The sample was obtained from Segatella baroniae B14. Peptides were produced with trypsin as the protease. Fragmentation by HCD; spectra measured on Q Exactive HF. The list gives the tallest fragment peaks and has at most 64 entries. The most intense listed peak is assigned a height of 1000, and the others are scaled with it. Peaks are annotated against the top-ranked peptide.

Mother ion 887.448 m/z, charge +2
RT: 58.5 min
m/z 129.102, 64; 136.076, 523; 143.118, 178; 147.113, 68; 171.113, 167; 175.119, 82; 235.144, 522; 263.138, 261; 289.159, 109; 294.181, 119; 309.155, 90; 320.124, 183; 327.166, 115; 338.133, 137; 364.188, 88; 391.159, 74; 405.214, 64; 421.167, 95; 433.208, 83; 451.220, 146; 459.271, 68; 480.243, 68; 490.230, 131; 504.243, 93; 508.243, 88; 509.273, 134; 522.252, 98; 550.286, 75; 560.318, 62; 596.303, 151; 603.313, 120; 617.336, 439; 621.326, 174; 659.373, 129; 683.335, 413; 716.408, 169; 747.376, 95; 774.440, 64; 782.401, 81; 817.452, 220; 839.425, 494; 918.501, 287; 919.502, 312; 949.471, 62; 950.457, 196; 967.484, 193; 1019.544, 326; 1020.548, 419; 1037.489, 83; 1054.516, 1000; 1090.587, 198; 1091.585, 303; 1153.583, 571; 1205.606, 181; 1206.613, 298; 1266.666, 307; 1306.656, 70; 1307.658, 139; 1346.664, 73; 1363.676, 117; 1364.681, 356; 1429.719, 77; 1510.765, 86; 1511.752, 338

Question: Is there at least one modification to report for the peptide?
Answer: No modifications to list.

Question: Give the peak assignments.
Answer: 147.113 -> y1 | 294.181 -> y2 | 509.273 -> y4 | 596.303 -> y5 | 683.335 -> y6 | 782.401 -> y7 | 839.425 -> y8 | 967.484 -> y9 | 1054.516 -> y10 | 1153.583 -> y11 | 1266.666 -> y12 | 1429.719 -> y13 | 171.113 -> b2 | 508.243 -> b5 | 621.326 -> b6 | 129.102 -> y1-H2O | 405.214 -> y3-NH3 | 949.471 -> y9-H2O | 950.457 -> y9-NH3 | 1037.489 -> y10-NH3 | 327.166 -> b4-H2O | 490.230 -> b5-H2O | 603.313 -> b6-H2O | 143.118 -> a2 | 480.243 -> a5 | 320.124 -> int. SSY-H2O | 338.133 -> int. SSY | 364.188 -> int. SYL | 451.220 -> int. SSYL | 136.076 -> immonium Y

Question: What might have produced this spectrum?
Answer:
- AVSSYLVSQGVSSSQFK [fairly confident]
Looks chimeric with: YVFGTDATTTVGTAVNR, 2+, precursor 886.94. Ions: 175.119 -> y1 | 263.138 -> b2 | 289.159 -> y2 | 459.271 -> y4 | 560.318 -> y5 | 617.336 -> y6 | 716.408 -> y7 | 817.452 -> y8 | 918.501 -> y9 | 1019.544 -> y10 | 1090.587 -> y11 | 1205.606 -> y12 | 1306.656 -> y13 | 1363.676 -> y14